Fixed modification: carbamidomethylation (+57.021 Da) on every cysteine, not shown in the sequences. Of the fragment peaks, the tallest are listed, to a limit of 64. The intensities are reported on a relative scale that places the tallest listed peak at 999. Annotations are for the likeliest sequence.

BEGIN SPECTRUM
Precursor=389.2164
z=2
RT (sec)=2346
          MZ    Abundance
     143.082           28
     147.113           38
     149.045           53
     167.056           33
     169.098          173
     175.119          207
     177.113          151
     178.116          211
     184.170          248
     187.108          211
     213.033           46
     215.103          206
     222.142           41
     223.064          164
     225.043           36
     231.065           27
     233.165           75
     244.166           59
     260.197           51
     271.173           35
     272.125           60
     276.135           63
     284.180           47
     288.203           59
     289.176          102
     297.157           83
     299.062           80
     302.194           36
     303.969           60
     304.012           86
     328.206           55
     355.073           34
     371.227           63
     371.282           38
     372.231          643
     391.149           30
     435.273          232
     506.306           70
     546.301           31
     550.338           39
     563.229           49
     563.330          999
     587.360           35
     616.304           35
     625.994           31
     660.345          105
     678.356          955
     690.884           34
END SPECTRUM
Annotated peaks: y1 +R at 175.119, y2 +L at 288.203, y3 +F at 435.273, y4 +A at 506.306, y5 +G at 563.330, y6 +D at 678.356, b2 +VD at 215.103, b3 +G at 272.125, y5-17 at 546.301, y6-18 at 660.345, a2 at 187.108, int. GAF at 276.135
Possible sequences: {"VDGAFLR": 0.99}
Modifications: none; Chemical formula: C35H56N10O10; Monoisotopic mass: 776.4181 Da; Precursor error: +0.2 ppm; Explained intensity: 51%; Cleavages seen: 6 of 6; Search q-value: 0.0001; Organism: Danio rerio; Precursor neutral mass: 776.418 Da; Order taken from the database: none

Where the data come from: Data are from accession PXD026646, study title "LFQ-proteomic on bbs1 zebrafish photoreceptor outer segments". The sample derives from Danio rerio. Conditions of this sample: material: photoreceptor outer segments (retina); genotype: bbs1 knockout; time: adult, 5 months; extract: sucrose gradient enriched outer segments. For digestion, trypsin was used. Fragmentation was carried out by HCD, with Q Exactive HF as the instrument.